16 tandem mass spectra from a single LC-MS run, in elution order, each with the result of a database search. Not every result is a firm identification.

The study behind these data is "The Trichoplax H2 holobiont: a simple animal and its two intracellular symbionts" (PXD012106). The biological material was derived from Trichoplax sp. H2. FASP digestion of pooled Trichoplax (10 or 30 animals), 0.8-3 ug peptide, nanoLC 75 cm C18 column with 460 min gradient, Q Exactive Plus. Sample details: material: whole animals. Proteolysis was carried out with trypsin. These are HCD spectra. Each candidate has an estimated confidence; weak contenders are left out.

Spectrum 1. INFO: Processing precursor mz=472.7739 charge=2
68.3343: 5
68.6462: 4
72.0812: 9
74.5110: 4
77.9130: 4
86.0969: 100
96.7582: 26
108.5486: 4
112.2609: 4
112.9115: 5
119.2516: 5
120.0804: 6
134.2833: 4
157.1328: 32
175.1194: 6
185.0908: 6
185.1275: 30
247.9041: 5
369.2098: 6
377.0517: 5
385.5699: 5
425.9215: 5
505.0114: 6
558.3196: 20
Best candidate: no peptide assigned
Observed mass: 943.533 Da

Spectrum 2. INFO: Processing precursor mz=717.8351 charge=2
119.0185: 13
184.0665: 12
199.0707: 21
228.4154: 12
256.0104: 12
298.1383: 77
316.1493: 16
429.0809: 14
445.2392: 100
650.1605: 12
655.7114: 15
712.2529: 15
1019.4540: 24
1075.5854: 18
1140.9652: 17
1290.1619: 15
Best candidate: unassigned
Observed mass: 1433.656 Da

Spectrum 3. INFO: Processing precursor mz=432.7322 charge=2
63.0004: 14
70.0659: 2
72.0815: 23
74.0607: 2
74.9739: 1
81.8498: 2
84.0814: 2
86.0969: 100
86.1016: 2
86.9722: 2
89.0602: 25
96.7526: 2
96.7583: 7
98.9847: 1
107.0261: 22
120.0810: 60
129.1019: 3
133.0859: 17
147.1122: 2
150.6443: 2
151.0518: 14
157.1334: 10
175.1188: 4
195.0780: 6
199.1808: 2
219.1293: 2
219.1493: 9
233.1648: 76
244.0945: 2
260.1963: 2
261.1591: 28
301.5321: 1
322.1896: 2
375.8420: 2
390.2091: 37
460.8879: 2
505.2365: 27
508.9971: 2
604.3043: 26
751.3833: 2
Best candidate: LFVDGASR
Chance of being right: 80%
Alternative assignments: another sequence or form, probability 20%
Observed mass: 863.450 Da
Annotated peaks:
m/z 86.10: imm. L/I
m/z 233.16: a2
m/z 120.08: imm. F
m/z 390.21: y4
m/z 261.16: b2
m/z 505.24: y5
m/z 604.30: y6
m/z 72.08: imm. V
m/z 175.12: y1
m/z 244.09: int(DGA)

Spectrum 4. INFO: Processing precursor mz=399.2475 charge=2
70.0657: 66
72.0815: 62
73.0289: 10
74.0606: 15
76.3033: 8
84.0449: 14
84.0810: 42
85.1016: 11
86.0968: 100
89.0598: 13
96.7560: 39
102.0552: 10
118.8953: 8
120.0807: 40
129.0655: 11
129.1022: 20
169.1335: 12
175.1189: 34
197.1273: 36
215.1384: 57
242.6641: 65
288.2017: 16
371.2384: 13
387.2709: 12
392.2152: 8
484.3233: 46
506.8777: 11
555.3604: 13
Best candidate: EIAPVIR
Chance of being right: 90%
PTMs: none | Calculated mass: 796.4807 Da | Intensity explained: 69% | Observed mass: 796.480 Da | Order not shown by the fragments: E1-I2
Annotated peaks:
m/z 86.10: imm. L/I
m/z 70.07: imm. P
m/z 242.66: y4++
m/z 72.08: imm. V
m/z 215.14: a2
m/z 484.32: y4
m/z 197.13: int(PV)
m/z 175.12: y1
m/z 288.20: y2
m/z 84.04: imm. E-H2O
m/z 555.36: y5
m/z 169.13: int(PV-CO)
m/z 387.27: y3
m/z 102.06: a1

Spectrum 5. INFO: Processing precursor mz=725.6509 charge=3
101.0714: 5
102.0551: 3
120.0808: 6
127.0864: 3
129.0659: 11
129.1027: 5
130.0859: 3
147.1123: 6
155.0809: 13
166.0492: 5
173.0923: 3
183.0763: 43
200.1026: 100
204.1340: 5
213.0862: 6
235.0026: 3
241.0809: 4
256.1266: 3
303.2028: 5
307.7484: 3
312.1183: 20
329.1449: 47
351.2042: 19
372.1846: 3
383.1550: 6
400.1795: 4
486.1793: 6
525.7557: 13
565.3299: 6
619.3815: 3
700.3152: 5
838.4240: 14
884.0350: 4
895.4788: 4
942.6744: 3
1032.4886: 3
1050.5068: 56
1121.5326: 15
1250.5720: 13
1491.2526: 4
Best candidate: GAATEM[Oxidation]DDDQTEFETSKGVK
Chance of being right: 90%
PTMs: oxidation on M6 | Calculated mass: 2173.9321 Da | Intensity explained: 31% | Observed mass: 2173.931 Da | Order not shown by the fragments: G1-A2, T4-E12, F13-E14, T15-K17, G18-V19
Annotated peaks:
m/z 200.10: b3
m/z 129.07: b2
m/z 147.11: y1
m/z 120.08: imm. F
m/z 303.20: y3
m/z 129.10: y1-H2O
m/z 101.07: a2
m/z 895.48: y8
m/z 619.38: y6
m/z 130.09: y1-NH3
m/z 102.06: imm. E
Likely also present: AQEAPDTGDTIFGK, charge 2, m/z 725.35; its peaks: y2 204.13, b3 329.14, y3 351.20, b4 400.18, y5 565.33, y10 1050.51

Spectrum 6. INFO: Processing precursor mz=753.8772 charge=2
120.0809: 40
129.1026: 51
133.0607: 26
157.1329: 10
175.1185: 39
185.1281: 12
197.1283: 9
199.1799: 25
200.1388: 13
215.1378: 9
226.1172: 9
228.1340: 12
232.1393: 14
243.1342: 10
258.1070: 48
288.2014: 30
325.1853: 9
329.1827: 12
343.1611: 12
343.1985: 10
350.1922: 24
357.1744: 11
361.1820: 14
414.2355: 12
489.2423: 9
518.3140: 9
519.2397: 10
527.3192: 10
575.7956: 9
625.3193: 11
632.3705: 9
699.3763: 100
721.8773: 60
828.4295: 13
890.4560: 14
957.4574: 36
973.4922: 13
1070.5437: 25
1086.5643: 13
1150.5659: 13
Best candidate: AADVLM[Oxidation]EEKSEIR
Chance of being right: 99%
PTMs: oxidation on M6 | Calculated mass: 1505.7396 Da | Intensity explained: 34% | Observed mass: 1505.740 Da | Order not shown by the fragments: A1-D3, K9-E11
Annotated peaks:
m/z 721.88: parent-CH4SO++
m/z 258.11: b3
m/z 175.12: y1
m/z 288.20: y2
m/z 890.46: y7
m/z 1150.57: y9
m/z 973.49: y8-CH4SO
m/z 329.18: a4
m/z 357.17: b4
m/z 625.32: y10++
m/z 519.24: y8++
m/z 575.80: y9++
m/z 632.37: y5

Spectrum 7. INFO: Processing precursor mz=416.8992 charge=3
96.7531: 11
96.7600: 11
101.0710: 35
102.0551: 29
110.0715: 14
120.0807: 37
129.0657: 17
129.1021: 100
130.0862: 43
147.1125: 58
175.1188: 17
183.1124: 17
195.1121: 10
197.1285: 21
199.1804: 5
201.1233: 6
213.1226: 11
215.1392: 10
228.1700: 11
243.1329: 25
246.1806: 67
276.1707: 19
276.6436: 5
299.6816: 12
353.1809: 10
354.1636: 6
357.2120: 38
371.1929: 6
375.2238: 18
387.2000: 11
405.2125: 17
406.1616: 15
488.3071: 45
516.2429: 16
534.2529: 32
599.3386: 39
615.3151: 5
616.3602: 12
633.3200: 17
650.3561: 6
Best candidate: KFEEVQIEVK
Chance of being right: 99%
PTMs: none | Calculated mass: 1247.6762 Da | Intensity explained: 82% | Observed mass: 1247.676 Da | Order not shown by the fragments: K1-F2
Annotated peaks:
m/z 129.10: y1-H2O
m/z 246.18: y2
m/z 147.11: y1
m/z 488.31: y4
m/z 130.09: y1-NH3
m/z 599.34: y5-NH3
m/z 357.21: y3-H2O
m/z 120.08: imm. F
m/z 101.07: imm. Q
m/z 534.25: b4
m/z 102.06: imm. E
m/z 243.13: int(IE)
m/z 276.17: b2
m/z 375.22: y3
m/z 633.32: b5
m/z 405.21: b3
m/z 516.24: b4-H2O
m/z 406.16: int(FEE)
m/z 616.36: y5
m/z 299.68: y5-H2O++
m/z 387.20: b3-H2O
m/z 228.17: y2-H2O
m/z 215.14: int(IE-CO)
m/z 353.18: int(QIE-H2O)
m/z 371.19: int(QIE)
m/z 615.32: b5-H2O

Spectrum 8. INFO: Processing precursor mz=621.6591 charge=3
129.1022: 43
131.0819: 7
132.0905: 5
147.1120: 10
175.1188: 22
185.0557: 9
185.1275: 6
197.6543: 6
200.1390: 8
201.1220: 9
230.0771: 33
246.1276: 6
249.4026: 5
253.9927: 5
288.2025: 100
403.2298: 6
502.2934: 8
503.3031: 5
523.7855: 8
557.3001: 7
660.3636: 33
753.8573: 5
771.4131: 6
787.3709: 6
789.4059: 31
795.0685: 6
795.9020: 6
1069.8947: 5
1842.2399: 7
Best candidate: DNLKKDFNVESAVDIR
Chance of being right: 90%
PTMs: none | Calculated mass: 1861.9534 Da | Intensity explained: 57% | Observed mass: 1861.955 Da | Order not shown by the fragments: D1-N2, L3-V9, S11-A12
Annotated peaks:
m/z 288.20: y2
m/z 660.36: y6
m/z 230.08: b2
m/z 789.41: y7
m/z 175.12: y1
m/z 502.29: y4
m/z 403.23: y3

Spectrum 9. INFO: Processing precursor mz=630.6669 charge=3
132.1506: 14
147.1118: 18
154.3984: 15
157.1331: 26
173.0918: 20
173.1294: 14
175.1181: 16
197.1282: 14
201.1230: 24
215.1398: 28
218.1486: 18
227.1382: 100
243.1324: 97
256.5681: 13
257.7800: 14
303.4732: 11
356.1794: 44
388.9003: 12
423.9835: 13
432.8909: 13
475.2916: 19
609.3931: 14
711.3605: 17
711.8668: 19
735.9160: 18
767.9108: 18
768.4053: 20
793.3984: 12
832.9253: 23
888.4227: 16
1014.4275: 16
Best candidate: [Acetyl]-ALELTAEM[Oxidation]KQELASVAK
Chance of being right: 90%
PTMs: acetylation on the N-terminus and oxidation on M8 | Calculated mass: 1888.9816 Da | Intensity explained: 42% | Observed mass: 1888.979 Da | Order not shown by the fragments: A1-L2, T5-L12, A13-V15
Annotated peaks:
m/z 227.14: b2
m/z 356.18: b3
m/z 201.12: y2-NH3
m/z 768.41: y14++ isotope
m/z 475.29: y5
m/z 711.87: y13++ isotope
m/z 147.11: y1
m/z 218.15: y2
m/z 767.91: y14++
m/z 711.36: y13++

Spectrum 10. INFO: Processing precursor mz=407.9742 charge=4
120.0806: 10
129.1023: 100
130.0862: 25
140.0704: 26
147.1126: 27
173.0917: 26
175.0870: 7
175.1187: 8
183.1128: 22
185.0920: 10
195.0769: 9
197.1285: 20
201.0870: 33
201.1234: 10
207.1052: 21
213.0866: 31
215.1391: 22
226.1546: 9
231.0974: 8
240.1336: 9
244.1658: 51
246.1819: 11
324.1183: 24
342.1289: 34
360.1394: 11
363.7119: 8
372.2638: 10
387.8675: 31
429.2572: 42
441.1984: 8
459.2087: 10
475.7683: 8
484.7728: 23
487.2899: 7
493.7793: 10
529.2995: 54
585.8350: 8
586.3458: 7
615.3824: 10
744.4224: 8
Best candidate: ETEVLAELEKDKPK
Chance of being right: 99%
PTMs: none | Calculated mass: 1627.8669 Da | Intensity explained: 68% | Observed mass: 1627.868 Da | Order not shown by the fragments: E1-T2
Annotated peaks:
m/z 129.10: y1-H2O
m/z 529.30: y9++
m/z 244.17: y2
m/z 429.26: y7++
m/z 342.13: b3-H2O
m/z 201.09: int(AE)
m/z 213.09: b2-H2O
m/z 147.11: y1
m/z 173.09: int(AE-CO)
m/z 130.09: y1-NH3
m/z 484.77: y8-H2O++
m/z 360.14: b3
m/z 372.26: y3
m/z 615.38: y5
m/z 459.21: b4
m/z 493.78: y8++
m/z 226.15: y2-H2O
m/z 363.71: y6-H2O++
m/z 231.10: b2
m/z 744.42: y6
m/z 441.20: b4-H2O
m/z 585.84: y10++
m/z 487.29: y4

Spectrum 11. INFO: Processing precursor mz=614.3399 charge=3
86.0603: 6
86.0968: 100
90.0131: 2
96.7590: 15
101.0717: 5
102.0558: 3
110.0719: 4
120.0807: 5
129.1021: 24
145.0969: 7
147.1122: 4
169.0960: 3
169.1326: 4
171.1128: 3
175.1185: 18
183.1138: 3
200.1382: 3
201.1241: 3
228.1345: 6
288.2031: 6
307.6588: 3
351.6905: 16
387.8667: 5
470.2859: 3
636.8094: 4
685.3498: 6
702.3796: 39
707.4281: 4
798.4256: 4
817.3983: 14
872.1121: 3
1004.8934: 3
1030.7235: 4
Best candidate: [Acetyl]-SKVEQALILDPSTELR
Chance of being right: 90%
PTMs: acetylation on the N-terminus | Calculated mass: 1839.9942 Da | Intensity explained: 65% | Observed mass: 1839.998 Da | Order not shown by the fragments: S1-Q5, P11-E14
Annotated peaks:
m/z 86.10: imm. L/I
m/z 702.38: y6
m/z 175.12: y1
m/z 351.69: y6++
m/z 817.40: y7
m/z 288.20: y2
m/z 685.35: b6
m/z 101.07: imm. Q
m/z 798.43: b7
m/z 102.06: a1
m/z 307.66: b5++

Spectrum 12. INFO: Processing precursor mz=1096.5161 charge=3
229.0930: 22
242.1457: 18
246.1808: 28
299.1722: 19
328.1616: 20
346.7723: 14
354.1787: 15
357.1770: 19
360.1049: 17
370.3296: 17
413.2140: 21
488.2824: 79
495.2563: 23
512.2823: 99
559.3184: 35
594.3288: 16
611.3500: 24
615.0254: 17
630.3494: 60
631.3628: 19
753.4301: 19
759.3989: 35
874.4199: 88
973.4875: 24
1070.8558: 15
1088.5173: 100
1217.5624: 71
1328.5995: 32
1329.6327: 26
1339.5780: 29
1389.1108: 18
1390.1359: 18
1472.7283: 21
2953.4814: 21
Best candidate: AINNVVAAC[Carbamidomethyl]KNESVDEDLQEDVDEAANQVK
Chance of being right: 90%
PTMs: carbamidomethylation on C9 | Calculated mass: 3286.5259 Da | Intensity explained: 77% | Observed mass: 3286.526 Da | Order not shown by the fragments: A1-N3, C9-Q19, N27-Q28, V29-K30
Annotated peaks:
m/z 1088.52: y10
m/z 512.28: b5
m/z 874.42: y8
m/z 488.28: y4
m/z 1217.56: y11
m/z 630.35: y6
m/z 559.32: y5
m/z 759.40: y7
m/z 1328.60: y12-NH3
m/z 246.18: y2
m/z 611.35: b6
m/z 973.49: y9
m/z 495.26: b5-NH3
m/z 229.09: int(NN)
m/z 413.21: b4
m/z 328.16: int(NNV)
m/z 357.18: int(DLQ)
m/z 753.43: b8
m/z 299.17: b3
m/z 360.10: int(DED)
m/z 594.33: b6-NH3

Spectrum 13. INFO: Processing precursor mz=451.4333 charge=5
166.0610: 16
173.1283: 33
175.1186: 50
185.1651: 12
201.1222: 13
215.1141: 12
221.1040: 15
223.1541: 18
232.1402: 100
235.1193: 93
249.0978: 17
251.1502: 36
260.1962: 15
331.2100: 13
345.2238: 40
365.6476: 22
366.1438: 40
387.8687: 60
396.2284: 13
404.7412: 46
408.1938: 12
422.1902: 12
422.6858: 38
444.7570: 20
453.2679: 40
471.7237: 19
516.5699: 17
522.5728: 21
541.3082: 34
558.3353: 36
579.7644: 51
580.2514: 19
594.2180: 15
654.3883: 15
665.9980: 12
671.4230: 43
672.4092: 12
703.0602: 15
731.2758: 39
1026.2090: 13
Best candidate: QHETDHIVTDATPHIVNIGR
Chance of being right: 90%
PTMs: none | Calculated mass: 2252.1298 Da | Intensity explained: 80% | Observed mass: 2252.130 Da | Order not shown by the fragments: Q1-T12, V16-N17
Annotated peaks:
m/z 232.14: y2
m/z 235.12: int(PH)
m/z 579.76: b10-H2O++
m/z 175.12: y1
m/z 404.74: y7++
m/z 671.42: y6
m/z 366.14: b6-NH3++
m/z 453.27: y8++
m/z 345.22: y3
m/z 731.28: b6-NH3
m/z 422.69: b7-NH3++
m/z 558.34: y5
m/z 251.15: int(HI)
m/z 541.31: y5-NH3
m/z 173.13: int(VT-CO)
m/z 365.65: b6-H2O++
m/z 444.76: y8-NH3++
m/z 580.25: b10-NH3++
m/z 471.72: b8-H2O++
m/z 223.15: int(HI-CO)
m/z 249.10: b2-NH3
m/z 594.22: b5-NH3
m/z 654.39: y6-NH3
m/z 396.23: y7-NH3++
m/z 201.12: int(VT)
m/z 422.19: b7-H2O++
m/z 215.11: y2-NH3

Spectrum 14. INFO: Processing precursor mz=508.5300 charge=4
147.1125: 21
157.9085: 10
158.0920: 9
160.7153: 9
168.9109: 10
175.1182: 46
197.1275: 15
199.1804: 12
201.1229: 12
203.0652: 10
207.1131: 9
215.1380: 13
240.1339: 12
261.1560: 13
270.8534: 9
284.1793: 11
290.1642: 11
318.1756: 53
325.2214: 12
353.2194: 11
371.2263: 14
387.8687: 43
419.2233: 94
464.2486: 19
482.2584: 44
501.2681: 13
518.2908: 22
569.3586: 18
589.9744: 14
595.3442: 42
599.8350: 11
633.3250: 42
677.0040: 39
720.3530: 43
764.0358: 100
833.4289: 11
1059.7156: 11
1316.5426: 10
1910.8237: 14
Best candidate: unknown
Observed mass: 2030.091 Da

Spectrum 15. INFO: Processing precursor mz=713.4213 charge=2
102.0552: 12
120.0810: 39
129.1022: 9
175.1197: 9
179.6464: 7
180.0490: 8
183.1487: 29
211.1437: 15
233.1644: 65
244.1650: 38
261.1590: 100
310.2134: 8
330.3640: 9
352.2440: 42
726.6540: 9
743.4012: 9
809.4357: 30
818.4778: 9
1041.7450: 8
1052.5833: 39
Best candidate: FIIPIVLGDVDPK
Chance of being right: 80%
Alternative assignments: another sequence or form, probability 20%
Observed mass: 1424.828 Da
Annotated peaks:
m/z 261.16: b2
m/z 233.16: a2
m/z 1052.58: y10
m/z 120.08: imm. F
m/z 244.17: y2
m/z 183.15: int(IP-CO)
m/z 211.14: int(IP)
m/z 129.10: y1-H2O
m/z 743.40: y7
m/z 310.21: int(PIV)

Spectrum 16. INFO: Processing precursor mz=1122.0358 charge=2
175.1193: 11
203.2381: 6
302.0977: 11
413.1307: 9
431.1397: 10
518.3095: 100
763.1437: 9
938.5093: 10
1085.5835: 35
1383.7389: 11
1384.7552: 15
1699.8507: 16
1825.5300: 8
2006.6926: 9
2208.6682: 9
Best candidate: EDADISNDGGAIFSSFVPFVR
Chance of being right: 90%
PTMs: none | Calculated mass: 2242.0542 Da | Intensity explained: 79% | Observed mass: 2242.057 Da | Order not shown by the fragments: E1-D4, S6-D8, G9-I12, S14-V17, P18-V20
Annotated peaks:
m/z 518.31: y4
m/z 1085.58: y9
m/z 1699.85: y16
m/z 1383.74: y13
m/z 302.10: int(DAD)
m/z 175.12: y1
m/z 431.14: b4
m/z 938.51: y8
m/z 413.13: b4-H2O